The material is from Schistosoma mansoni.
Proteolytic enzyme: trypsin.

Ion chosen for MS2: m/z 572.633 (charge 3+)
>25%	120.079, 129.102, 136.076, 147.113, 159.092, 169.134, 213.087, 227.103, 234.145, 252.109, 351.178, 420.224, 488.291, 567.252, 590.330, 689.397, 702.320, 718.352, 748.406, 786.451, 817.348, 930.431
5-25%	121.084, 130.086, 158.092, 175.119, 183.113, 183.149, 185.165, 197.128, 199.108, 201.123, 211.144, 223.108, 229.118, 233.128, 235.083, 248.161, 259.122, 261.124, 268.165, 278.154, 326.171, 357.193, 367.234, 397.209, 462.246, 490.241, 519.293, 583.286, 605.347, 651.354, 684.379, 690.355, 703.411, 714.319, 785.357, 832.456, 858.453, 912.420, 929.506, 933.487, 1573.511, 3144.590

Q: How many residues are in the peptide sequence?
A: Number of residues: 15.

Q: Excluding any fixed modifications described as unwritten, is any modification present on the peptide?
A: No.

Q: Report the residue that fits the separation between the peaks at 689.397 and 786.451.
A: The gap comes to 97.054. The residue that fits is proline (P), residue mass 97.053.

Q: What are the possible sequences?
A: LDFRGEPDPVAVWSK (0.90)

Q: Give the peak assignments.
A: imm F 120.079; imm F 13C 121.084; y(1)-H2O 129.102; y(1)-NH3 130.086; y(1) 147.113; imm W 159.092; a(2) 201.123; b(2) 229.118; y(2) 234.145; PVA internal 268.165; AVW internal 357.193; PVAV internal 367.234; y(3) 420.224; FRGE internal 490.241; y(4) 519.293; y(5) 590.330; y(6) 689.397; a(6) 690.355; b(6) 718.352; y(7) 786.451; b(8)-H2O 912.420; b(8) 930.431
Likely co-fragmented peptide: KAGWQIVNAPYPLMK, 3+, precursor 572.65. Ions: y(2) 278.154; y(4) 488.291; y(5) 651.354; b(6) 684.379; y(6) 748.406; y(8) 933.487